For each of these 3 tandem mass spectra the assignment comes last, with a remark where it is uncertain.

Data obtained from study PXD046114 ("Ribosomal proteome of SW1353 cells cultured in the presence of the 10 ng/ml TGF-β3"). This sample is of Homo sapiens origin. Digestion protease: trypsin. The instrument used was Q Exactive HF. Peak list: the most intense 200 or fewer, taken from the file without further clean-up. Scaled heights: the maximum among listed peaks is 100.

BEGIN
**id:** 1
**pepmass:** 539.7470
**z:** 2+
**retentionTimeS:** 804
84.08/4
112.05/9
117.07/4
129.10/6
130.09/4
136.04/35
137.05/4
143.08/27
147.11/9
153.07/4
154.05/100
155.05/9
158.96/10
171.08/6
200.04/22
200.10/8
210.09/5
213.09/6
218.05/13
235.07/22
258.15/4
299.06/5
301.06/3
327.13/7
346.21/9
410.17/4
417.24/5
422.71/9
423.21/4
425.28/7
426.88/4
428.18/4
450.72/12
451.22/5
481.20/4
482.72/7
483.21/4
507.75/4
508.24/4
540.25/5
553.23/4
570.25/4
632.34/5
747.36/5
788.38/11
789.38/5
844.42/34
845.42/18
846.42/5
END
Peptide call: SM(ox)PDNTAAQK (prob. 99%)
Peaks accounted for: Imm-K-NH3 (84.08) | y1-H2O (129.10) | y1-NH3 (130.09) | y1 (147.11) | b2-CH4SO (171.08) | b2 (235.07) | y2-NH3 (258.15) | int(PDN) (327.13) | y3 (346.21) | y4 (417.24) | y8++ (422.71) | int(PDNT) (428.18) | precursor-CH4SO++ (507.75) | int(PDNTAA) (570.25) | y6 (632.34) | y7 (747.36) | y8 (844.42) | y8 isotope (845.42) | y8 2nd isotope (846.42)

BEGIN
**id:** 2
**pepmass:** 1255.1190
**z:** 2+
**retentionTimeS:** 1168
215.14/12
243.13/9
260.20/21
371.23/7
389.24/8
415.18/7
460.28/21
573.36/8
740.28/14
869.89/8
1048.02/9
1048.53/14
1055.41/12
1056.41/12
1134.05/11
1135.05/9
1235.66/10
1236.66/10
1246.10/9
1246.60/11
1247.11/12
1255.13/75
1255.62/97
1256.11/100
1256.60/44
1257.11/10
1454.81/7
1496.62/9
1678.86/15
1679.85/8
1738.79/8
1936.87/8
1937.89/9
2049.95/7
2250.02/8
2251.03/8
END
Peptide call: LEGDSTDLSDQIAELQAQIAELK and a sodium ion in place of a proton (+21.982 Da), position not fixed by the fragments (prob. 40%) / something unlisted (prob. 60%)
Peaks accounted for: a2 (215.14) | b2 (243.13) | y2 (260.20) | y3-H2O (371.23) | y3 (389.24) | b4 (415.18) | y4 (460.28) | y5 (573.36) | b7 (740.28) | y19++ (1048.02) | y19++ isotope (1048.53) | b10 (1055.41) | b10 isotope (1056.41) | y21++ (1134.05) | precursor-H2O++ (1246.10) | precursor-H2O++ isotope (1246.60) | precursor-H2O++ 2nd isotope (1247.11) | y13 (1454.81) | b14 (1496.62) | b18 (1936.87) | b18 isotope (1937.89) | b19 (2049.95) | b21 (2250.02) | b21 isotope (2251.03)

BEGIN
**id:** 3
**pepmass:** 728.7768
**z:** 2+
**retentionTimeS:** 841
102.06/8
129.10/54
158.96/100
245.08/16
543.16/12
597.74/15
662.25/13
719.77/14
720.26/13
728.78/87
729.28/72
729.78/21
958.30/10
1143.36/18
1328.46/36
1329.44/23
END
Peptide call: KGQGGAGAGDDEEED and a sodium ion in place of a proton (+21.982 Da), position not fixed by the fragments (prob. 40%) / something unlisted (prob. 60%)
Peaks accounted for: Imm-E (102.06) | y2-H2O (245.08) | y4 (543.16) | b13++ (597.74) | b14++ (662.25) | precursor-H2O++ (719.77) | precursor++ (728.78) | precursor++ isotope (729.28) | precursor++ 2nd isotope (729.78) | y9 (958.30) | y12 (1143.36) | y14 (1328.46)